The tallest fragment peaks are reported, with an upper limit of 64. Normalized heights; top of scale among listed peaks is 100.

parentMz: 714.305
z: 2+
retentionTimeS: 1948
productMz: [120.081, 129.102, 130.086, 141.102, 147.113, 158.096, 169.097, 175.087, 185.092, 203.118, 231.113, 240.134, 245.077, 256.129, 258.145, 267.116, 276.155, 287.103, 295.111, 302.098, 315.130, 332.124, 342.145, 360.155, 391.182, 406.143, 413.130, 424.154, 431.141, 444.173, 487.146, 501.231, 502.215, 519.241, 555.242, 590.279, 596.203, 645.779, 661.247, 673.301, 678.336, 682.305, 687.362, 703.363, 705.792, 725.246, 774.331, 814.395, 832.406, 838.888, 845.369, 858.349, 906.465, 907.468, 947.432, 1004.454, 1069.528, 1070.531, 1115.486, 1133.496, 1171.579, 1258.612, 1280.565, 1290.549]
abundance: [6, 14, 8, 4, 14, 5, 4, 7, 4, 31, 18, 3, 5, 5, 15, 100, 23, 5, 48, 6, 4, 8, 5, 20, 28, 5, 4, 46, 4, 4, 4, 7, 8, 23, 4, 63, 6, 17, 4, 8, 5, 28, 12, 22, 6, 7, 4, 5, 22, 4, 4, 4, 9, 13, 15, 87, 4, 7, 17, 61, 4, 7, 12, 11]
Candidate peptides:
  M[Oxidation]FEGDEIAQDEK	99%
Modified residues: oxidation on M1 | Theoretical neutral mass: 1426.5922 Da | Precursor neutral mass: 1426.595 Da | Residues whose order the peaks leave open: none
Annotation: 120.081 -> F immonium, 129.102 -> y1-H2O, 130.086 -> y1-NH3, 147.113 -> y1, 231.113 -> b2-CH4SO, 245.077 -> int DE, 258.145 -> y2-H2O, 267.116 -> a2, 276.155 -> y2, 295.111 -> b2, 302.098 -> int EGD, 315.130 -> int AQD, 360.155 -> b3-CH4SO, 391.182 -> y3, 406.143 -> b3-H2O, 424.154 -> b3, 431.141 -> int EGDE, 444.173 -> int AQDE, 501.231 -> y4-H2O, 502.215 -> y4-NH3, 519.241 -> y4, 590.279 -> y5, 596.203 -> b5, 661.247 -> b6-CH4SO, 682.305 -> parent-CH4SO++, 703.363 -> y6, 705.792 -> parent-NH3++, 725.246 -> b6, 774.331 -> b7-CH4SO, 814.395 -> y7-H2O, 832.406 -> y7, 845.369 -> b8-CH4SO, 947.432 -> y8, 1004.454 -> y9, 1115.486 -> y10-H2O, 1133.496 -> y10, 1280.565 -> y11

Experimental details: Organisms in this study: Sulfurospirillum multivorans and Sulfurospirillum cavolei NBRC 109482. The sample: material: cells; extract: crude extract, short SDS gel cleanup. Protease for the digest: trypsin. Instrument: Orbitrap Fusion, HCD.